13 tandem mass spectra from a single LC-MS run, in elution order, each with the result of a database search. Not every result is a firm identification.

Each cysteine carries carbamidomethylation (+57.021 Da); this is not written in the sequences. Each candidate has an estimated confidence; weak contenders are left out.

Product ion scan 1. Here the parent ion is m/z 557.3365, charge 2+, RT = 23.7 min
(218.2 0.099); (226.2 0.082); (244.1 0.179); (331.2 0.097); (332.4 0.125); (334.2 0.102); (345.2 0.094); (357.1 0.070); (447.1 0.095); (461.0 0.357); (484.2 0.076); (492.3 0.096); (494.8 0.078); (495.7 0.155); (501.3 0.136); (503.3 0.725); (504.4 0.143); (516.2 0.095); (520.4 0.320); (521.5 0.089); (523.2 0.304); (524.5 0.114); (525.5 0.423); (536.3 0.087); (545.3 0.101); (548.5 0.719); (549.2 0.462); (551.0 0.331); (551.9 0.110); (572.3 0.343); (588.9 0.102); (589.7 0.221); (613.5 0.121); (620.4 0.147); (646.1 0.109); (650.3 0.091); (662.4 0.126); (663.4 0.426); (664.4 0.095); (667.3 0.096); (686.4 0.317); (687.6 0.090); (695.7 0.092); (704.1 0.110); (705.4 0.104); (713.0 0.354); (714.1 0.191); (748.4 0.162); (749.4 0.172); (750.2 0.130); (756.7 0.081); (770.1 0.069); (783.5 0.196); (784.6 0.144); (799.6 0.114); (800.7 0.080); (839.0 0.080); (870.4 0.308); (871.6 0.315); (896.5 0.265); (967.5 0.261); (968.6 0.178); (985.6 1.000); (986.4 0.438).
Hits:
* KN[Deamidated]ALNAAVLAK (fairly confident, 95%)
Interpreted peaks:
- 218.2: y2
- 244.1: b2
- 331.2: y3
- 501.3: y5
- 548.5: parent-H2O 2+
- 572.3: y6
- 667.3: b7-NH3
- 686.4: y7
- 687.6: y7 isotope
- 783.5: b8
- 799.6: y8
- 870.4: y9
- 896.5: b9
- 967.5: b10
- 968.6: b10 isotope
- 985.6: y10
- 986.4: y10 isotope

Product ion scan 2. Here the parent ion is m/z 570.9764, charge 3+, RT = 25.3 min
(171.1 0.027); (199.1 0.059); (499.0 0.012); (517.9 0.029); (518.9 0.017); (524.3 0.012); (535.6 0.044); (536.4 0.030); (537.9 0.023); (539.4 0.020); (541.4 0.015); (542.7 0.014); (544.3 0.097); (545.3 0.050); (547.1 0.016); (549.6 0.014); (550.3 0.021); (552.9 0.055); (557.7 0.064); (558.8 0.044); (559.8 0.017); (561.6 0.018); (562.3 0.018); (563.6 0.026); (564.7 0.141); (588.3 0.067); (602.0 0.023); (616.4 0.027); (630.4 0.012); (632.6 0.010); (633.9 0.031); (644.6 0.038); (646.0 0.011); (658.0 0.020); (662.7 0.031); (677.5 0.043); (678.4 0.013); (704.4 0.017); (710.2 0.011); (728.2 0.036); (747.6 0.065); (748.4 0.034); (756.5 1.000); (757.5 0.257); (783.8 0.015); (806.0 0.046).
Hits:
* VVGTSGSLTGYAGGIDKK isolated at M+1 (fairly confident, 90%)
Interpreted peaks:
- 171.1: a2
- 199.1: b2
- 564.7: parent-H2O 3+
- 588.3: b7
- 633.9: y13 2+
- 677.5: y14 2+
- 728.2: y15 2+
- 756.5: y16 2+
- 806.0: y17 2+

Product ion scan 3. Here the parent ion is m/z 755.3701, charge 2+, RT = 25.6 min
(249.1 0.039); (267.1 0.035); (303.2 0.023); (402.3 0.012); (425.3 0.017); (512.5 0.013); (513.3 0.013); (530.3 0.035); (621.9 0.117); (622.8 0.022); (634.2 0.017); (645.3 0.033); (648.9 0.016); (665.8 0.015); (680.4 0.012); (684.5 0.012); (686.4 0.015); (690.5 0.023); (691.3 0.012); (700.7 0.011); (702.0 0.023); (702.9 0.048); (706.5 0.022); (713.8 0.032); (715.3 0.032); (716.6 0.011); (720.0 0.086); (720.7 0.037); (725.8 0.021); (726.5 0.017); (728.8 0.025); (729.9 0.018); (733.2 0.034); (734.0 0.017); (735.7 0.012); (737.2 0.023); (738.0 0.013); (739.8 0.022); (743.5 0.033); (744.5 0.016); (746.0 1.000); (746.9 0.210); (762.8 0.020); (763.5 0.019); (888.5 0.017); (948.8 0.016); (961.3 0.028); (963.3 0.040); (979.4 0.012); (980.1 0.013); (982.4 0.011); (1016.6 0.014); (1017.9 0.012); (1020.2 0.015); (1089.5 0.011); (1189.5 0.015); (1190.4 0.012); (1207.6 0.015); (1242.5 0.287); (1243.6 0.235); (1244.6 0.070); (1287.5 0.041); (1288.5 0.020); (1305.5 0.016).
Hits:
* EHPEEELDQVVGK isolated at M+1 (confident, 99%)
Interpreted peaks:
- 249.1: b2-H2O
- 267.1: b2
- 303.2: y3
- 530.3: y5
- 621.9: y11 2+
- 645.3: y6
- 690.5: y12 2+
- 733.2: b6-H2O
- 734.0: b6-H2O isotope
- 746.0: parent-H2O 2+
- 961.3: b8-H2O
- 1242.5: y11
- 1243.6: y11 isotope
- 1287.5: b11-H2O

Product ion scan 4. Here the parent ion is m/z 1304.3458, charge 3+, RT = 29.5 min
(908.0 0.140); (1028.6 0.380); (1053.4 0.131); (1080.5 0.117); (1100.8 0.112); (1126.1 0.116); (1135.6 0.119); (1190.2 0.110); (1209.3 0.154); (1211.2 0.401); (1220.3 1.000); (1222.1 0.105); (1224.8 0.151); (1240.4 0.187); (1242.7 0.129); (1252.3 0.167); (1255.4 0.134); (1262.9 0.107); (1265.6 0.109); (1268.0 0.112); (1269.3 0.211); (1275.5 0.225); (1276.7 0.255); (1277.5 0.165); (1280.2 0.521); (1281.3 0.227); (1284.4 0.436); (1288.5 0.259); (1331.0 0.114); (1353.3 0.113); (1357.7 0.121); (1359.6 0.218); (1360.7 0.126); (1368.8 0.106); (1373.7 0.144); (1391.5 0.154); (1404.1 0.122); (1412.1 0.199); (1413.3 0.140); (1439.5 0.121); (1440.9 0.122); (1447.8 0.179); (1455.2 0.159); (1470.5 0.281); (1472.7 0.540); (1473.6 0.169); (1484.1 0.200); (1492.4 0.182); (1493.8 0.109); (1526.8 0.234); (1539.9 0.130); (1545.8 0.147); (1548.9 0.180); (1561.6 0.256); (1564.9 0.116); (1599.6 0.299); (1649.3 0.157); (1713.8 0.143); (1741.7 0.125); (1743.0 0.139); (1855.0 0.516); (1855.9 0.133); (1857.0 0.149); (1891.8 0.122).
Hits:
* VKEEEVTTSSGIVLPGSAQEKPQ[Deamidated]QGTVVAVGSGEIVDGK (doubtful, 35%)
* VKEEEVTTSSGIVLPGSAQEKPQQ[Deamidated]GTVVAVGSGEIVDGK (doubtful, 35%)
* VKEEEVTTSSGIVLPGSAQ[Deamidated]EKPQQGTVVAVGSGEIVDGK (doubtful, 20%)
Too few site-determining ions to place the modification firmly.
Interpreted peaks under the best match:
- 1211.2: y25-H2O 2+
- 1220.3: y25 2+
- 1242.7: b12-H2O
- 1262.9: b24 2+
- 1276.7: y26 2+
- 1359.6: b13
- 1360.7: b13 isotope
- 1391.5: b27 2+
- 1440.9: b28 2+
- 1455.2: y30 2+
- 1472.7: b14
- 1473.6: b14 isotope
- 1548.9: y32 2+
- 1599.6: y33 2+
- 1649.3: y34 2+
- 1713.8: b17

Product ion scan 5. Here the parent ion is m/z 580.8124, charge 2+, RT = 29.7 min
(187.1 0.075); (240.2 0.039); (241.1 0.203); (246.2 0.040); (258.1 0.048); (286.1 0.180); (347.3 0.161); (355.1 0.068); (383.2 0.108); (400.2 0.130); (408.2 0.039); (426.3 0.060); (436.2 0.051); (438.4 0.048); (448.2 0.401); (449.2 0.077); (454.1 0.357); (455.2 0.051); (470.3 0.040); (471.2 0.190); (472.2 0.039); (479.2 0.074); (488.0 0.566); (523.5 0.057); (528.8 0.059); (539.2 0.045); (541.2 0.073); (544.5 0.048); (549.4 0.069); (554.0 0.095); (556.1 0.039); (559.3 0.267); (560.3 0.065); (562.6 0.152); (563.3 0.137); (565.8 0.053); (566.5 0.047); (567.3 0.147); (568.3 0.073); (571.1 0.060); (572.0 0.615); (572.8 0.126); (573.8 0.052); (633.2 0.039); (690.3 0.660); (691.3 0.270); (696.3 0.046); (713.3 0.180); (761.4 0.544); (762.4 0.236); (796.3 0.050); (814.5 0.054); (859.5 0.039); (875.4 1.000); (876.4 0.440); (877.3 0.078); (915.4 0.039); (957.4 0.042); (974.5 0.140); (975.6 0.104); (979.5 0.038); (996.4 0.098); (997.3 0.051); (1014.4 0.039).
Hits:
* N[Deamidated]AVNALETTVK (fairly confident, 95%)
Interpreted peaks:
- 187.1: b2
- 246.2: y2
- 258.1: a3
- 286.1: b3
- 347.3: y3
- 383.2: b4-NH3
- 400.2: b4
- 438.4: y8 2+
- 448.2: y4
- 449.2: y4 isotope
- 454.1: b5-NH3
- 455.2: b5-NH3 isotope
- 471.2: b5
- 472.2: b5 isotope
- 488.0: y9 2+
- 559.3: y5-H2O
- 567.3: b6-NH3
- 568.3: b6-NH3 isotope
- 572.0: parent-H2O 2+
- 690.3: y6
- 691.3: y6 isotope
- 696.3: b7-NH3
- 713.3: b7
- 761.4: y7
- 762.4: y7 isotope
- 796.3: b8-H2O
- 814.5: b8
- 875.4: y8
- 876.4: y8 isotope
- 915.4: b9
- 957.4: y9-NH3
- 974.5: y9
- 975.6: y9 isotope
- 996.4: b10-H2O
- 997.3: b10-H2O isotope
- 1014.4: b10

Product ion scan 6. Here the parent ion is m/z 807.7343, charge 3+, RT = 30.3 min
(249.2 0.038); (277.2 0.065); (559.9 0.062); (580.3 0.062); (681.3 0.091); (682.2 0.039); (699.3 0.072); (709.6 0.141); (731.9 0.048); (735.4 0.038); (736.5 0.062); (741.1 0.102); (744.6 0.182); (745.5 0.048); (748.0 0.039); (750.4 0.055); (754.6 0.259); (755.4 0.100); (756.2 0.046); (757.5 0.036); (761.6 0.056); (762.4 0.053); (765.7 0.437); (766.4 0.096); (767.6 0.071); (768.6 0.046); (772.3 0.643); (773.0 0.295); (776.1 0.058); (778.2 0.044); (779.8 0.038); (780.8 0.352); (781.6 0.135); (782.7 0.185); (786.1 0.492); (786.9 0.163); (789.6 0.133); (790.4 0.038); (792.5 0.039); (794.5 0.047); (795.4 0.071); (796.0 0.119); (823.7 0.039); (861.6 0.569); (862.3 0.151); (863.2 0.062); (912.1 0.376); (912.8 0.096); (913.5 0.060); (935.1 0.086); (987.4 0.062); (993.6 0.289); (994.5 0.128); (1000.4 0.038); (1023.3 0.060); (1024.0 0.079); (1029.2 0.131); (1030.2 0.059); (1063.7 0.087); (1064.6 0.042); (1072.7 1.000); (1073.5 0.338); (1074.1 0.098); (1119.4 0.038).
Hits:
* FESAYTPGSSFKPLTAGVGMTSGK isolated at M+1 (fairly confident, 90%)
Interpreted peaks:
- 249.2: a2
- 277.2: b2
- 559.9: y12 2+
- 681.3: b6-H2O
- 682.2: b6-H2O isotope
- 699.3: b6
- 736.5: y8
- 741.1: y15 2+
- 861.6: y18 2+
- 912.1: y19 2+
- 993.6: y20 2+
- 1029.2: y21 2+
- 1063.7: y22-H2O 2+
- 1072.7: y22 2+

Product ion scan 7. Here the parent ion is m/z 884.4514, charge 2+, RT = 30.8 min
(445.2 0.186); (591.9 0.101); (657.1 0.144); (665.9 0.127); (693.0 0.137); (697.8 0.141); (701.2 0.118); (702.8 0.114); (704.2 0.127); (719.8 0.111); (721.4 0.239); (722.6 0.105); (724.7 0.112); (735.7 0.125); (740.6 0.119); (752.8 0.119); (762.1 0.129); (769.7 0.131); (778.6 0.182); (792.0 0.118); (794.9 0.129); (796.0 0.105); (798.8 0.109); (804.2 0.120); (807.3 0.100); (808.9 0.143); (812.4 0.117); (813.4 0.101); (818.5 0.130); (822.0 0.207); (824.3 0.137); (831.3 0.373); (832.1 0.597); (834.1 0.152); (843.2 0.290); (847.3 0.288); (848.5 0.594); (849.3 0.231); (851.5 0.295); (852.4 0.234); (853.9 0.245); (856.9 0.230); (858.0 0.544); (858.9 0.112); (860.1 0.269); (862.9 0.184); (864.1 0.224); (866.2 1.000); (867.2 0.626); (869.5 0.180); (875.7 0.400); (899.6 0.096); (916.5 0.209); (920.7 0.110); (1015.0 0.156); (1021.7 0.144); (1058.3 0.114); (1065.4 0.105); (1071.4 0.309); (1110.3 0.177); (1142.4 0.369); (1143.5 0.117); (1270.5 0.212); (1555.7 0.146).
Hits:
* LVGDLQAGN[Deamidated]SYGFAVQK (confident, 98%)
Interpreted peaks:
- 445.2: y4
- 778.6: y15 2+
- 812.4: y7
- 869.5: b9
- 875.7: parent-H2O 2+
- 899.6: y8
- 1071.4: y10
- 1142.4: y11
- 1143.5: y11 isotope
- 1270.5: y12
- 1555.7: y15

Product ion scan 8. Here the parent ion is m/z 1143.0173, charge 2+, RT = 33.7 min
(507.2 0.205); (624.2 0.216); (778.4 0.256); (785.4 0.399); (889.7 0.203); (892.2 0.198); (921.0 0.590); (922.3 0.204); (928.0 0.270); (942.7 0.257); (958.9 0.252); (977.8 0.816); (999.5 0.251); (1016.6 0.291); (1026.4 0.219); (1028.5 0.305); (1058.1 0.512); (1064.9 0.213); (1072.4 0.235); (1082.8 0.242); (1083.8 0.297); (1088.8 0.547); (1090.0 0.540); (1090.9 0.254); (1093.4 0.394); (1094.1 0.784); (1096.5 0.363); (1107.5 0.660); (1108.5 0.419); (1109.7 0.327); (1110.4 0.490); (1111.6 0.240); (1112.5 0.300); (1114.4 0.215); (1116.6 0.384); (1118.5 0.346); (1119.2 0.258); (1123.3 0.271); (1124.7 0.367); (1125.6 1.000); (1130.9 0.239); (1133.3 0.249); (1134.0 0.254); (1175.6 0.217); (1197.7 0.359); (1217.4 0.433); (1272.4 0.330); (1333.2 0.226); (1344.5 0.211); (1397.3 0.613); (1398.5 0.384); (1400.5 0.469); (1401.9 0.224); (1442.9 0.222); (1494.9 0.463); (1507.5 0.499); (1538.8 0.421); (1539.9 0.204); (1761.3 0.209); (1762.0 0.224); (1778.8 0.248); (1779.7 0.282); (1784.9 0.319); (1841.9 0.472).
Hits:
* VACIGPTGEQ[Deamidated]GCLYSAIMNDK (leaning, 70%)
Interpreted peaks:
- 507.2: y4
- 778.4: y7
- 977.8: y18 2+
- 1058.1: y19 2+
- 1093.4: y20 2+
- 1134.0: parent-H2O 2+
- 1344.5: b13
- 1400.5: y12
- 1507.5: b14
- 1778.8: b17
- 1779.7: b17 isotope
- 1784.9: y16
- 1841.9: y17

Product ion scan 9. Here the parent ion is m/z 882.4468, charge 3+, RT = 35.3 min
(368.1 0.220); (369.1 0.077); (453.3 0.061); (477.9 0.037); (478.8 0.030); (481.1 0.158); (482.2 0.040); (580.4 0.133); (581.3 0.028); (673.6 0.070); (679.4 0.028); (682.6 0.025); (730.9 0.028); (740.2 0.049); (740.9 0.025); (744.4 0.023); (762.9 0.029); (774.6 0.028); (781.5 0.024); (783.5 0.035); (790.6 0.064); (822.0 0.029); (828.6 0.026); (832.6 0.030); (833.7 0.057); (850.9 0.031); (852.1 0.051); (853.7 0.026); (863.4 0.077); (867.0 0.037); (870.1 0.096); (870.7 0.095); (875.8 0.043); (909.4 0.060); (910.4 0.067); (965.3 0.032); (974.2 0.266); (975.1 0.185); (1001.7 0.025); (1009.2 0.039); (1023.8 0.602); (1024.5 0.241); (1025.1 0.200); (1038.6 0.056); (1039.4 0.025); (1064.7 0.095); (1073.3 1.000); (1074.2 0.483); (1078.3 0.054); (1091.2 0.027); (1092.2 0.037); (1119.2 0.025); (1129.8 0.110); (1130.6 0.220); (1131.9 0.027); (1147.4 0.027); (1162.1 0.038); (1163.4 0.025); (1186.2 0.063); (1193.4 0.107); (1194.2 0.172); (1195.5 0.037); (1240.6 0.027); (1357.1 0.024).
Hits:
* EQQIVVEDIEDYLDKNHLEVSK isolated at M+2 (confident, 99%)
Interpreted peaks:
- 368.1: b3-H2O
- 481.1: b4-H2O
- 580.4: b5-H2O
- 673.6: y11 2+
- 679.4: b6-H2O
- 730.9: y12 2+
- 852.1: y14 2+
- 974.2: y16 2+
- 1023.8: y17 2+
- 1073.3: y18 2+
- 1129.8: y19 2+
- 1193.4: y20 2+

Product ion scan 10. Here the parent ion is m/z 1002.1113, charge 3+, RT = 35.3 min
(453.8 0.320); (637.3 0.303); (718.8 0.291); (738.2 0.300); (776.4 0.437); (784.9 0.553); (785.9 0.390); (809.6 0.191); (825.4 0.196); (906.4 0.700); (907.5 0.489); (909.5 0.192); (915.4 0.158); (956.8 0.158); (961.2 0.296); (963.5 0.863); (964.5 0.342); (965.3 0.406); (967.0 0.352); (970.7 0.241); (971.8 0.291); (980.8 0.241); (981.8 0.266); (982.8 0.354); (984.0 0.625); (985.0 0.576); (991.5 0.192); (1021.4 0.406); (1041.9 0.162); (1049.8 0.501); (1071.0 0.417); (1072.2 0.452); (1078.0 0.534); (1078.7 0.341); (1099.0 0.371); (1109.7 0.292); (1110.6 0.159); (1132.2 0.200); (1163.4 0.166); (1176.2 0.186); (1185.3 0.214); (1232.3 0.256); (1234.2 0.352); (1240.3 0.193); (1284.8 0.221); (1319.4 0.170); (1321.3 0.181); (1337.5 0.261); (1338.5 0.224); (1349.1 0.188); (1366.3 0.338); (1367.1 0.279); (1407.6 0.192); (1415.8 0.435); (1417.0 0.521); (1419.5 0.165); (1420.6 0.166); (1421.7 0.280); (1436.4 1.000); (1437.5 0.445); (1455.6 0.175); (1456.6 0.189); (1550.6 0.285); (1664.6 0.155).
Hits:
* AMAYEDQN[Deamidated]GNELVIDDDFGPATEYAVR (leaning, 75%)
* AMAYEDQNGN[Deamidated]ELVIDDDFGPATEYAVR (doubtful, 15%)
* AMAYEDQ[Deamidated]NGNELVIDDDFGPATEYAVR (doubtful, 5%)
Too few site-determining ions to place the modification firmly.
Interpreted peaks under the best match:
- 453.8: y8 2+
- 637.3: y5
- 718.8: b13 2+
- 738.2: y6
- 784.9: y14 2+
- 825.4: y15-H2O 2+
- 906.4: y8
- 907.5: y8 isotope
- 963.5: y9
- 964.5: y9 isotope
- 1021.4: b18 2+
- 1049.8: b19 2+
- 1284.8: y23 2+
- 1319.4: b12-H2O
- 1337.5: b12
- 1338.5: b12 isotope
- 1366.3: y24 2+ or b25 2+
- 1415.8: b26 2+
- 1436.4: b13
- 1437.5: b13 isotope
- 1455.6: y13
- 1456.6: y13 isotope
- 1550.6: y14-H2O
- 1664.6: b15

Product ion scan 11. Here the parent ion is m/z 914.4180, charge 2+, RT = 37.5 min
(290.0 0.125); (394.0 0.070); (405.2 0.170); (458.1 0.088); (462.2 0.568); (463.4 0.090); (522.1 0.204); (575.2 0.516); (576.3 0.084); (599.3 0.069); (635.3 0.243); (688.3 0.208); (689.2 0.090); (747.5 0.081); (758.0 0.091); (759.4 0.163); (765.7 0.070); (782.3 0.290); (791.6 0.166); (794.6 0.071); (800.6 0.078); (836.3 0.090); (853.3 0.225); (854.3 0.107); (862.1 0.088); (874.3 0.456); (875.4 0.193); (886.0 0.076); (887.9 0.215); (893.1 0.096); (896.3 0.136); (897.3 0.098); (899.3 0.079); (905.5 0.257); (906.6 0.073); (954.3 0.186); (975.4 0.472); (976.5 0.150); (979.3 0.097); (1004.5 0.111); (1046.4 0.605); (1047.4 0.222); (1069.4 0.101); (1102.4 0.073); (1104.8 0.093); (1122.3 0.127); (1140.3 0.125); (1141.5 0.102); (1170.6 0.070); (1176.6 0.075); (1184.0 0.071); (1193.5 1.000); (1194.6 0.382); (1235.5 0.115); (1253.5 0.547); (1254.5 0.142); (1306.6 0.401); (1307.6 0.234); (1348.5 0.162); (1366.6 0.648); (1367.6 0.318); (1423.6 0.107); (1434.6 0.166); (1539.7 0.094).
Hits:
* DMM[Oxidation]GAIFATDALLGN[Deamidated]DR (leaning, 80%)
* DM[Oxidation]MGAIFATDALLGN[Deamidated]DR (doubtful, 15%)
Too few site-determining ions to place the modification firmly.
Interpreted peaks under the best match:
- 290.0: y2
- 394.0: b3
- 405.2: y3
- 462.2: y4
- 522.1: b5
- 575.2: y5
- 576.3: y5 isotope
- 635.3: b6
- 688.3: y6
- 689.2: y6 isotope
- 759.4: y7
- 782.3: b7
- 853.3: b8
- 854.3: b8 isotope
- 874.3: y8
- 875.4: y8 isotope
- 905.5: parent-H2O 2+
- 954.3: b9
- 975.4: y9
- 976.5: y9 isotope
- 1046.4: y10
- 1047.4: y10 isotope
- 1069.4: b10
- 1140.3: b11
- 1176.6: y11-NH3
- 1193.5: y11
- 1194.6: y11 isotope
- 1235.5: b12-H2O
- 1253.5: b12
- 1254.5: b12 isotope
- 1306.6: y12
- 1307.6: y12 isotope
- 1348.5: b13-H2O
- 1366.6: b13
- 1367.6: b13 isotope
- 1423.6: b14
- 1434.6: y14

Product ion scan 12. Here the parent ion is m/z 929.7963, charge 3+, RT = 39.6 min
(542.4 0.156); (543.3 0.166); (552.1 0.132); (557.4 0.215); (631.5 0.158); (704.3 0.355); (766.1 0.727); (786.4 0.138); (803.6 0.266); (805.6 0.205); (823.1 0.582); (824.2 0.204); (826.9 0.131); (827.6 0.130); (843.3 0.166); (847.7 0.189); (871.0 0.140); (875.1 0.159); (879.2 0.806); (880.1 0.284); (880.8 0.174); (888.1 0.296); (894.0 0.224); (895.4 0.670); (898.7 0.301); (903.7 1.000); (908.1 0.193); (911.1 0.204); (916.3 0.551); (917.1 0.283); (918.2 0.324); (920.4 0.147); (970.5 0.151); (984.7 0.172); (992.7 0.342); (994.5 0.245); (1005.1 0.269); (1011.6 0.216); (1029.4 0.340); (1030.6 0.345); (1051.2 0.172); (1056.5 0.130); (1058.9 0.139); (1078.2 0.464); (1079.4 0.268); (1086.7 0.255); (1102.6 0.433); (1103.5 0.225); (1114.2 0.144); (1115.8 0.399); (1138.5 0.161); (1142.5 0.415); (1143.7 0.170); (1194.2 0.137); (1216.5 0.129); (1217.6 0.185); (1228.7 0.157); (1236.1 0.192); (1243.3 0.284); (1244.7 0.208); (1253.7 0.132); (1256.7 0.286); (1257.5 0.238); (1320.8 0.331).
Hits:
* VEAPQYDIILNANENPWDFPEALK isolated at M+1 (fairly confident, 90%)
Interpreted peaks:
- 557.4: y5
- 704.3: y6
- 766.1: y13 2+
- 823.1: y14 2+
- 879.2: y15 2+
- 916.3: b8
- 984.7: b17 2+
- 992.7: y17 2+
- 1029.4: b9
- 1102.6: y9
- 1103.5: y9 isotope
- 1115.8: b19 2+
- 1142.5: b10
- 1143.7: b10 isotope
- 1216.5: y10
- 1228.7: b21 2+
- 1256.7: b11
- 1320.8: b23 2+

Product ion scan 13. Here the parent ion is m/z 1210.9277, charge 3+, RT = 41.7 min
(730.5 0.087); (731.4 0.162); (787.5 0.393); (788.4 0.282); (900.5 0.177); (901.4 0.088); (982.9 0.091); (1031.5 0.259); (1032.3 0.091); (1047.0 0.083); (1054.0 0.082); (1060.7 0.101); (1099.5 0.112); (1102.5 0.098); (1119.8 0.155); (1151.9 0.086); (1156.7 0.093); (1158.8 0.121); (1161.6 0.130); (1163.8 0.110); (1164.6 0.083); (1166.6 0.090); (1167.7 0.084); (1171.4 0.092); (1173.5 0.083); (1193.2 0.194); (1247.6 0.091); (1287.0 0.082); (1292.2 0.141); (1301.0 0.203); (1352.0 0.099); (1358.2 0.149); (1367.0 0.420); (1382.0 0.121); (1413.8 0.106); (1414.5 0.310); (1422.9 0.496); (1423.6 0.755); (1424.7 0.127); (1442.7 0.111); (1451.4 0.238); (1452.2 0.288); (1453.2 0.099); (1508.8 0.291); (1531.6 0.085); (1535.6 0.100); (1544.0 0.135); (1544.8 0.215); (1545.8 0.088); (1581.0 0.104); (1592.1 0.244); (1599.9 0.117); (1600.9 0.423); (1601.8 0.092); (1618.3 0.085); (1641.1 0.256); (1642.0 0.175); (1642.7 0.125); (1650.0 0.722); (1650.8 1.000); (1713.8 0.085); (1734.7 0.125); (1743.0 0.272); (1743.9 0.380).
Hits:
* AADTPDGLEDLKDSLAALEISEESEMIGN[Deamidated]ALVNAK (leaning, 75%)
* AADTPDGLEDLKDSLAALEISEESEMIGNALVN[Deamidated]AK (doubtful, 10%)
Too few site-determining ions to place the modification firmly.
Interpreted peaks under the best match:
- 730.5: y7
- 787.5: y8
- 900.5: y9
- 901.4: y9 isotope
- 1031.5: y10
- 1032.3: y10 isotope
- 1102.5: y21 2+
- 1163.8: y33 3+
- 1247.6: y12
- 1301.0: b25 2+
- 1413.8: b27-H2O 2+
- 1422.9: b27 2+
- 1451.4: b28 2+
- 1508.8: b29 2+
- 1600.9: b31 2+
- 1650.0: b32 2+
- 1743.0: b34 2+

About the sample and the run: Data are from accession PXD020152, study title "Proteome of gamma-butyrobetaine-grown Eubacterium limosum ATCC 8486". The sample is from Eubacterium limosum. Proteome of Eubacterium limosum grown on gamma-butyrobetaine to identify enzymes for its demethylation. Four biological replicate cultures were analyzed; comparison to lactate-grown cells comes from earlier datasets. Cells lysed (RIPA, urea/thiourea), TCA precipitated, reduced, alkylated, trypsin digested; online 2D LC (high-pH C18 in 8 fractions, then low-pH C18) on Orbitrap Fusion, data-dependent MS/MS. Sample conditions: strain: ATCC 8486; genome: CP019962.1; material: cells; treatment: gamma-butyrobetaine as growth substrate; dose: 50 mM; medium: defined anaerobic low salt medium. Digestion of the proteins employed trypsin. The spectra were recorded on Orbitrap Fusion. Expect fragment mass errors of up to 0.5 m/z.